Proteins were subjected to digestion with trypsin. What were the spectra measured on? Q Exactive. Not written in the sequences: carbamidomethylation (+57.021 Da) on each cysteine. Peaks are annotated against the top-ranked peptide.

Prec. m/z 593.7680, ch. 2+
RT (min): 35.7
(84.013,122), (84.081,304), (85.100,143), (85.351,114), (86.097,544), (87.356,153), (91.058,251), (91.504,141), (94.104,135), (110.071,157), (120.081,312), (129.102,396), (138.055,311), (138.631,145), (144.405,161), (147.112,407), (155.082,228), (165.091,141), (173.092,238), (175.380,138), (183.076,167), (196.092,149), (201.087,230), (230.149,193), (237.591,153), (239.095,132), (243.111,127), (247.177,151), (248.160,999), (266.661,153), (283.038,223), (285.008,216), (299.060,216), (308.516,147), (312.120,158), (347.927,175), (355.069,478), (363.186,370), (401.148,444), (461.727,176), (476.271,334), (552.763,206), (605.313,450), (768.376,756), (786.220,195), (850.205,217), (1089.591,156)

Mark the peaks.
mz,ion
84.081,immonium K-NH3
86.097,immonium L/I
129.102,y1-H2O
147.112,y1
173.092,a2
183.076,b2-H2O
201.087,b2
230.149,y2-H2O
248.160,y2
363.186,y3
401.148,b4-H2O
476.271,y4
605.313,y5
768.376,y6

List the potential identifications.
{"EAAM(+15.99)YEIDTK": "firm, 99%"}

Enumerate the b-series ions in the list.
b2.

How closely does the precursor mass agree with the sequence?
m/z (calc) = 593.7685; error = -0.8 ppm.

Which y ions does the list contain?
y1, y2, y3, y4, y5 and y6.